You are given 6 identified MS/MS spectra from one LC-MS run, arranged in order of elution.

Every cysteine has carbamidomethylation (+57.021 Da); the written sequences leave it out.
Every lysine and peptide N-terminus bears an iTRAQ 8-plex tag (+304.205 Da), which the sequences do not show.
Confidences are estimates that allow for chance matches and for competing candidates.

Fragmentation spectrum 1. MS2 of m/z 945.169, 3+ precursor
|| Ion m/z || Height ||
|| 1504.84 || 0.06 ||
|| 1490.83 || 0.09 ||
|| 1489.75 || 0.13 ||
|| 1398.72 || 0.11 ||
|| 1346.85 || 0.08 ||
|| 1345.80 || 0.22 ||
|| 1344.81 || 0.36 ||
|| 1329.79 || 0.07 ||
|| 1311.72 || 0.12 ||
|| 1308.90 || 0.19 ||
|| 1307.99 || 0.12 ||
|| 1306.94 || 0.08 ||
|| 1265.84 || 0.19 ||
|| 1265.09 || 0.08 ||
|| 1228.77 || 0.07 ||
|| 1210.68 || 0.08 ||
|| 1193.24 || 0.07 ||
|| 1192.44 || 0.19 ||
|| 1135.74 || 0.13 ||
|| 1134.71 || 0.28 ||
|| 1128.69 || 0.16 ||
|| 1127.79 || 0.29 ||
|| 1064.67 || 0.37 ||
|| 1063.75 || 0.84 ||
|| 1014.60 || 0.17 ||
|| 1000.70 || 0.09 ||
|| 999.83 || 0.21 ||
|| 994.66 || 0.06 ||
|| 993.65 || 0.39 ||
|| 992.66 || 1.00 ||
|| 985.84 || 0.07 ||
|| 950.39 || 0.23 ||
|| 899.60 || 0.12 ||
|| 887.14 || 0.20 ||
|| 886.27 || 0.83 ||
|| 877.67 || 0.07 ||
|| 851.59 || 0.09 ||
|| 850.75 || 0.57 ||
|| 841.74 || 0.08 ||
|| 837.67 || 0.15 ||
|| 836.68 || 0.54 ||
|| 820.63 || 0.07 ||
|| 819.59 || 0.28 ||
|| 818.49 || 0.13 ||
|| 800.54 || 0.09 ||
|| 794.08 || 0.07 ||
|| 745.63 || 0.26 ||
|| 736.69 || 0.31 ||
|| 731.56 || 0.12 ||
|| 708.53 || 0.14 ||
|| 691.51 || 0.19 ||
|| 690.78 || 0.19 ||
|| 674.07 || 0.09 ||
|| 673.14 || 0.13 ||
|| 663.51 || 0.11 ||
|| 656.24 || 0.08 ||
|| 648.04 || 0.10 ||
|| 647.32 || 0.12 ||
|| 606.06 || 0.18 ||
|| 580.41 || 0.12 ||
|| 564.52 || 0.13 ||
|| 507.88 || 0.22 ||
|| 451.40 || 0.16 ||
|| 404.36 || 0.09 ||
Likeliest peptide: VSGDHVDLTTCPLAAGVQQEK
Match confidence: 0.99
Modifications: only the fixed ones
Explained peaks: [(404.36, "b1+"), (451.40, "y1+"), (507.88, "b7++"), (564.52, "b8++"), (580.41, "y2+"), (663.51, "b4+"), (673.14, "y10++"), (691.51, "y3-NH3+"), (708.53, "y3+"), (736.69, "b11-H2O++"), (745.63, "b11++"), (794.08, "b12++"), (800.54, "b5+"), (818.49, "y4-H2O+"), (819.59, "y4-NH3+"), (820.63, "y4-NH3+ isotope"), (836.68, "y4+"), (837.67, "y4+ isotope"), (841.74, "b13-H2O++"), (850.75, "b13++"), (886.27, "b14++"), (899.60, "b6+"), (950.39, "b16++"), (992.66, "y6+"), (993.65, "y6+ isotope"), (999.83, "b17++"), (1014.60, "b7+"), (1063.75, "y7+ or b18++"), (1127.79, "b19++ or b8+"), (1134.71, "y8+"), (1135.74, "y8+ isotope"), (1192.44, "b20++"), (1210.68, "b9-H2O+"), (1228.77, "b9+"), (1311.72, "b10-H2O+"), (1329.79, "b10+"), (1344.81, "y10+"), (1345.80, "y10+ isotope"), (1489.75, "b11+"), (1490.83, "b11+ isotope"), (1504.84, "y11+")]

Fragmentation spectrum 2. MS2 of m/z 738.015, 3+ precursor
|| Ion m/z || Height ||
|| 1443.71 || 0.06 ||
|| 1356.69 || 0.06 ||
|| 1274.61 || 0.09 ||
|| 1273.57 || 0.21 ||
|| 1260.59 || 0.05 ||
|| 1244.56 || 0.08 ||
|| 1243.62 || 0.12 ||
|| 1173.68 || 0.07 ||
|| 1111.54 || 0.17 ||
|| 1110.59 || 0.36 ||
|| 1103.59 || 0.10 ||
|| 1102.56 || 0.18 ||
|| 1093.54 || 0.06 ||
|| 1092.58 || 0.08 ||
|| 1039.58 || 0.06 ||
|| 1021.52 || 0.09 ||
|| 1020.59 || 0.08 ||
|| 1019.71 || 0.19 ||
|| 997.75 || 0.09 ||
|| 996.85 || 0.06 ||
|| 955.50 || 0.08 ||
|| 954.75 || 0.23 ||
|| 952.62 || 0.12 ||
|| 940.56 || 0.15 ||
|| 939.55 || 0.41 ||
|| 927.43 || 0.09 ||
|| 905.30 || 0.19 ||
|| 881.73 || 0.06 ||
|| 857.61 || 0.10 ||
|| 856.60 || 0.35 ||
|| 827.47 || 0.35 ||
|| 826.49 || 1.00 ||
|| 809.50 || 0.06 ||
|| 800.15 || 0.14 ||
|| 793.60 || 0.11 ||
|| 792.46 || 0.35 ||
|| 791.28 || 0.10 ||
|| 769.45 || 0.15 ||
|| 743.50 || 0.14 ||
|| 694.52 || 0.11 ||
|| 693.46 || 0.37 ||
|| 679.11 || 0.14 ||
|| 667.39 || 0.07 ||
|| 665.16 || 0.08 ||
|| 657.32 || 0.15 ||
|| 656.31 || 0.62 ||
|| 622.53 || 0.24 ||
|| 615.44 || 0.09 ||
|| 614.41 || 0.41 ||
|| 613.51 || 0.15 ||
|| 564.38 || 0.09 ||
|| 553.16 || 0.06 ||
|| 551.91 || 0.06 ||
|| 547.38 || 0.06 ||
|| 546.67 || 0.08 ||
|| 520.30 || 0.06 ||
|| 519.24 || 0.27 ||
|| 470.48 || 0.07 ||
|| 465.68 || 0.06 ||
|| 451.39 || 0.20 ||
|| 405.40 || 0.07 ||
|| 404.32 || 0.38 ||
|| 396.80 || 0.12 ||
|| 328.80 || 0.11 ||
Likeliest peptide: VCEVCSAYLGLHDNDR
Match confidence: 0.99
Modifications: only the fixed ones
Explained peaks: [(328.80, "y5++"), (396.80, "b4++"), (404.32, "b1+ or y3+"), (470.48, "y8++"), (519.24, "y4+"), (520.30, "y4+ isotope"), (551.91, "y9++"), (564.38, "b2+"), (656.31, "y5+"), (657.32, "y5+ isotope"), (693.46, "b3+"), (694.52, "b3+ isotope"), (769.45, "y6+"), (792.46, "b4+"), (793.60, "b4+ isotope"), (809.50, "y7-NH3+"), (826.49, "y7+"), (827.47, "y7+ isotope"), (905.30, "b13++ or y15++"), (939.55, "y8+"), (940.56, "y8+ isotope"), (952.62, "b5+"), (1019.71, "b15++"), (1021.52, "b6-H2O+"), (1039.58, "b6+"), (1092.58, "b7-H2O+"), (1093.54, "b7-H2O+ isotope"), (1102.56, "y9+"), (1103.59, "y9+ isotope"), (1110.59, "b7+"), (1111.54, "b7+ isotope"), (1173.68, "y10+"), (1243.62, "y11-NH3+"), (1244.56, "y11-NH3+ isotope"), (1260.59, "y11+"), (1273.57, "b8+"), (1274.61, "b8+ isotope"), (1443.71, "b10+")]

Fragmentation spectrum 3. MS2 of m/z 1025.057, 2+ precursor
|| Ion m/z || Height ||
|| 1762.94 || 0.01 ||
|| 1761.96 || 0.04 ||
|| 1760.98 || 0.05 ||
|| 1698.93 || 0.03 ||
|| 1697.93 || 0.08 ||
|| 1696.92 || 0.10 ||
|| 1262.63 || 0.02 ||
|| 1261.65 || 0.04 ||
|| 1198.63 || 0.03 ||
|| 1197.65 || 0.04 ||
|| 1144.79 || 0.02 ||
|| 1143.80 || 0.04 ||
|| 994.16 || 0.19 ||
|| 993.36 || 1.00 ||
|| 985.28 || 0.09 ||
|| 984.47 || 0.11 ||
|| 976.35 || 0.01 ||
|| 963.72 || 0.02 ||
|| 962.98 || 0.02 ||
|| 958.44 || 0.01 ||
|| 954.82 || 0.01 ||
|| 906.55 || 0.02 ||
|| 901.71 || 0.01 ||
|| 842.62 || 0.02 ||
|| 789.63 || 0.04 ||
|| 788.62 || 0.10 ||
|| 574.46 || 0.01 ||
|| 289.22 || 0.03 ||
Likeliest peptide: IRVDILENQLM[+15.9949]DNR
Match confidence: 0.90
Modifications: oxidation on M11
Explained peaks: [(289.22, "y2+"), (574.46, "b2+"), (788.62, "b4+"), (789.63, "b4+ isotope"), (901.71, "b5+"), (906.55, "y7+"), (1143.80, "b7+"), (1144.79, "b7+ isotope"), (1261.65, "y10+"), (1262.63, "y10+ isotope"), (1760.98, "b12+"), (1761.96, "b12+ isotope")]

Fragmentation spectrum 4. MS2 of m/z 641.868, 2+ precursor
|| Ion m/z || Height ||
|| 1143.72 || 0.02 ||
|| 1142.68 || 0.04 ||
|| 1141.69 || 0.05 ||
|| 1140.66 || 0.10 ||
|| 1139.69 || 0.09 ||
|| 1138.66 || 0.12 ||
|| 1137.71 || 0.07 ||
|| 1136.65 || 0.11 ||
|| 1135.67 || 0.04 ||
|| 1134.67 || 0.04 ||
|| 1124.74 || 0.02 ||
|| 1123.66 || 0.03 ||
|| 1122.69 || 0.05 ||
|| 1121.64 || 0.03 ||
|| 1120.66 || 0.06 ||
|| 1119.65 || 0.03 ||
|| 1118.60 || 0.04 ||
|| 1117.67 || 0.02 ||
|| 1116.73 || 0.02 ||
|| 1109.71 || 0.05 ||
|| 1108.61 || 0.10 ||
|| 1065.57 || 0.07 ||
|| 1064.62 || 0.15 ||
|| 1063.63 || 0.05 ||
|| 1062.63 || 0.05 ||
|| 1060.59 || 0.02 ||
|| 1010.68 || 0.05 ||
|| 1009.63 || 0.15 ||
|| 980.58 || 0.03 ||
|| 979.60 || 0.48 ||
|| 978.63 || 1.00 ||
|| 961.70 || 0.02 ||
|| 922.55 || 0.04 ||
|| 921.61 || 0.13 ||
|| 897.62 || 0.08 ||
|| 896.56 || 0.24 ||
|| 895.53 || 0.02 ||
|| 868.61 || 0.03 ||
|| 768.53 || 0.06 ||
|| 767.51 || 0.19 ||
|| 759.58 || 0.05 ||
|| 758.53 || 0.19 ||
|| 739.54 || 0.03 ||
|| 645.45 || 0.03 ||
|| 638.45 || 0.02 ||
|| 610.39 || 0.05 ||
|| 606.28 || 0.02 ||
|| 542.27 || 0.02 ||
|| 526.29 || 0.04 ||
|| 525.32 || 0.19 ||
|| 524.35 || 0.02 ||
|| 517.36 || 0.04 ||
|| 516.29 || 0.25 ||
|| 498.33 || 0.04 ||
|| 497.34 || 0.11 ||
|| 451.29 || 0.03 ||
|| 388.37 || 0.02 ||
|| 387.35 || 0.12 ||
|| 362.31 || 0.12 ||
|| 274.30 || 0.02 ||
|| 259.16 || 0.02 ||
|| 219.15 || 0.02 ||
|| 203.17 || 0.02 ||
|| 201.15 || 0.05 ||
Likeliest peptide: GYLEELVR
Match confidence: 0.99
Modifications: only the fixed ones
Explained peaks: [(274.30, "y2+"), (362.31, "b1+"), (387.35, "y3+"), (388.37, "y3+ isotope"), (497.34, "a2+"), (516.29, "y4+"), (517.36, "y4+ isotope"), (525.32, "b2+"), (526.29, "b2+ isotope"), (610.39, "a3+"), (638.45, "b3+"), (645.45, "y5+"), (739.54, "a4+"), (758.53, "y6+"), (759.58, "y6+ isotope"), (767.51, "b4+"), (768.53, "b4+ isotope"), (868.61, "a5+"), (896.56, "b5+"), (897.62, "b5+ isotope"), (921.61, "y7+"), (922.55, "y7+ isotope"), (1009.63, "b6+"), (1010.68, "b6+ isotope"), (1108.61, "b7+"), (1109.71, "b7+ isotope")]

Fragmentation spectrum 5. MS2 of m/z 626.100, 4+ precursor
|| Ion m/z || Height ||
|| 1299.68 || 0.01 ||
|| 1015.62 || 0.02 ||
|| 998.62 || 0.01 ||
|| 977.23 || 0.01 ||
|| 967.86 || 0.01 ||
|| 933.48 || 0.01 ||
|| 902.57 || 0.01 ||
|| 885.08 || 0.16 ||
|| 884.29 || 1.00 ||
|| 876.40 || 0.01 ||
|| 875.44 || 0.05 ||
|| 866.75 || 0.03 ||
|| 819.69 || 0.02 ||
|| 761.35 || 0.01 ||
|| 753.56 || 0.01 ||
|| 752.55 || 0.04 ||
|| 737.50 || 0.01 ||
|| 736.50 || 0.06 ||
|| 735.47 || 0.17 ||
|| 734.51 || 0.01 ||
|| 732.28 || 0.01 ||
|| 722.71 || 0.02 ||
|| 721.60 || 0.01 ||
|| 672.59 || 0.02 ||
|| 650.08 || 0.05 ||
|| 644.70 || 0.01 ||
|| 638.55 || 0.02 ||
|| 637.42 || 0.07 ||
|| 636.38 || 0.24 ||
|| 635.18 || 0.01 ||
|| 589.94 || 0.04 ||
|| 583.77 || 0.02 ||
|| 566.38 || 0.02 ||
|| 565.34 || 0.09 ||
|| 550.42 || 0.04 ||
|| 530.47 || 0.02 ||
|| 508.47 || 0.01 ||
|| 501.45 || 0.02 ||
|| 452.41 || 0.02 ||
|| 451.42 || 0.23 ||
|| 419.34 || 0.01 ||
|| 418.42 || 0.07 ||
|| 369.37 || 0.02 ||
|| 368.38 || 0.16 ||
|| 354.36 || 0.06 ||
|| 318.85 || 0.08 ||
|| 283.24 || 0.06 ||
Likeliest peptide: LM[+15.9949]AVPNLSM[+15.9949]LETIDSVK
Match confidence: 0.99
Modifications: oxidation on M2 and oxidation on M9
Explained peaks: [(283.24, "b2++"), (318.85, "b3++"), (368.38, "b4++"), (418.42, "b1+"), (419.34, "b1+ isotope"), (451.42, "y1+"), (452.41, "y1+ isotope"), (550.42, "y2+"), (565.34, "b2+"), (566.38, "b2+ isotope"), (636.38, "b3+"), (735.47, "b4+"), (736.50, "b4+ isotope"), (752.55, "y4+"), (753.56, "y4+ isotope"), (884.29, "y13++")]

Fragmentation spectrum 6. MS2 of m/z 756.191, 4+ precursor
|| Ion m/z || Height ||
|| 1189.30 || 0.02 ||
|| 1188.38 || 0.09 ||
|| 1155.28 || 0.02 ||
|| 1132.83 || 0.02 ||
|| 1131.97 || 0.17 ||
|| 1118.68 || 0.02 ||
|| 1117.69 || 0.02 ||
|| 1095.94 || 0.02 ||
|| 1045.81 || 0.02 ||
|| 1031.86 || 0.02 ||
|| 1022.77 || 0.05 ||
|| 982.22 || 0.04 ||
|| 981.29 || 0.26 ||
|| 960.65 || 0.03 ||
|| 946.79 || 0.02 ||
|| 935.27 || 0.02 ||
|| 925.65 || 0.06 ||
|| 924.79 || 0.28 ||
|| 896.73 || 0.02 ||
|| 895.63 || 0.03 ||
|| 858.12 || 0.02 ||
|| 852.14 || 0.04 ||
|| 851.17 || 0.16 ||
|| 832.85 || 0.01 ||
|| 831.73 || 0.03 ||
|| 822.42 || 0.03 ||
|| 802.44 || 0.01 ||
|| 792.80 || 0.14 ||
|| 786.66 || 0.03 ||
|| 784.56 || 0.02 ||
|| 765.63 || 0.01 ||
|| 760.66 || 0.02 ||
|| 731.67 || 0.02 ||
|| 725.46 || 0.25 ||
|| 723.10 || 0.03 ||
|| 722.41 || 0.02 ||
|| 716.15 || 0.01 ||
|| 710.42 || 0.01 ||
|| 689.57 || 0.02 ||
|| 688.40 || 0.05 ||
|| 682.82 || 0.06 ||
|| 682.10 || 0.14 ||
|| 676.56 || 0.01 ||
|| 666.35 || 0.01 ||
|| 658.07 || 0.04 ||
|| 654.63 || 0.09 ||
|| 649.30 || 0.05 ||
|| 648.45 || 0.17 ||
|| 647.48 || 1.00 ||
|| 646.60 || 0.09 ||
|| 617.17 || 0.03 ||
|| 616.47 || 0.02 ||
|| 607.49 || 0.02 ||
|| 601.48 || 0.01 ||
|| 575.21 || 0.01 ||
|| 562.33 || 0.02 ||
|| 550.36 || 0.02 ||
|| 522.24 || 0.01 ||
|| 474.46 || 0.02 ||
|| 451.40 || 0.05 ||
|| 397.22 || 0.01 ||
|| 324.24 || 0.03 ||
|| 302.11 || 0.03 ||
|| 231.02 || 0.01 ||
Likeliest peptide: EIITNAVRIEQEFLTEALPVK
Match confidence: 0.99
Modifications: only the fixed ones
Explained peaks: [(324.24, "y3++"), (451.40, "y1+"), (550.36, "y2+"), (647.48, "y3+"), (648.45, "y3+ isotope"), (658.07, "b9++"), (722.41, "b10++"), (786.66, "b11++"), (831.73, "y5+"), (832.85, "y5+ isotope"), (851.17, "b12++"), (924.79, "b13++"), (960.65, "y6+"), (981.29, "b14++"), (1022.77, "b15-H2O++"), (1131.97, "b17++"), (1188.38, "b18++")]

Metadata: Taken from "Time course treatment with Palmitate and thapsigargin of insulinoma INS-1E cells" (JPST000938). Sample from Rattus rattus. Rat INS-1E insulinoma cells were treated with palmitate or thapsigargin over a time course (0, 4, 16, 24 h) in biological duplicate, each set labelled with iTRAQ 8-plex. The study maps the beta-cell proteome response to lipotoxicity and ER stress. The sample: material: INS-1E insulinoma cells; strain: INS-1E. The proteins had been digested by trypsin. MS2 spectra: CID, acquired on LTQ Orbitrap Velos. Fragment masses are of low resolution, good to about 0.5 m/z.